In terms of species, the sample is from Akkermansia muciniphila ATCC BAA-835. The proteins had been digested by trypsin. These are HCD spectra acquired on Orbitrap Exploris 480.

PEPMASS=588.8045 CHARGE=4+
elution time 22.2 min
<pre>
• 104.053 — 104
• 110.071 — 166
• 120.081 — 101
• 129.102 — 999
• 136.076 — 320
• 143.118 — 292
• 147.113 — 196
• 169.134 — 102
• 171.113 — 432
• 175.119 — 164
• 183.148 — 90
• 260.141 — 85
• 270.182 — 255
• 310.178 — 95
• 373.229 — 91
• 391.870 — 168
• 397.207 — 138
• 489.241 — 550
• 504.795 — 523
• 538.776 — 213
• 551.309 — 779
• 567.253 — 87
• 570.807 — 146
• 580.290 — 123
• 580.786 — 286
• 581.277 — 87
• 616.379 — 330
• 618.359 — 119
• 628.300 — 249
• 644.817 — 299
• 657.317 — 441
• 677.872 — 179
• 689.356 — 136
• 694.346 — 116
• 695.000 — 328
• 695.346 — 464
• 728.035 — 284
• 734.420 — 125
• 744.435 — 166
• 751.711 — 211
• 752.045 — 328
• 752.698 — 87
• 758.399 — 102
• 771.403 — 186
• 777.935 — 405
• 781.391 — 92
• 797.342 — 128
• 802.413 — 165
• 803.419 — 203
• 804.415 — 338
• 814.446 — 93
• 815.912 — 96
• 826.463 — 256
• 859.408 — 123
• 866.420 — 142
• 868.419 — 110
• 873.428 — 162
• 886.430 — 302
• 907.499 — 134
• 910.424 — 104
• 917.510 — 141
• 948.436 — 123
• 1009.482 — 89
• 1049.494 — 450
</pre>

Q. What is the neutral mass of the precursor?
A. 2351.189 Da, the result of (m/z minus 1.00728) times 4.

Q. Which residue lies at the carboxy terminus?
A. Arginine, R.

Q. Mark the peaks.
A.
mz,ion
175.119,y(1) +R
489.241,y(10)++
538.776,y(11)++ +V
391.870,y(12)+++ +P
644.817,y(13)++ +D
694.346,y(14)++ +V
758.399,y(15)++ +K
815.912,y(16)++ +D
873.428,y(17)++ +D
628.300,y(18)+++ +H
657.317,y(19)+++ +S
728.035,y(21)+++ +VI
751.711,y(22)+++ +A
171.113,b(2) +VA
270.182,b(3) +V
143.118,a(2)
104.053,immonium M
110.071,immonium H
752.045,y(22)+++ iso1

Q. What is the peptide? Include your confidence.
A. VAVISHDDKVDPVGACVGMRGAR
Certainty: very high
Lower-ranked matches: none close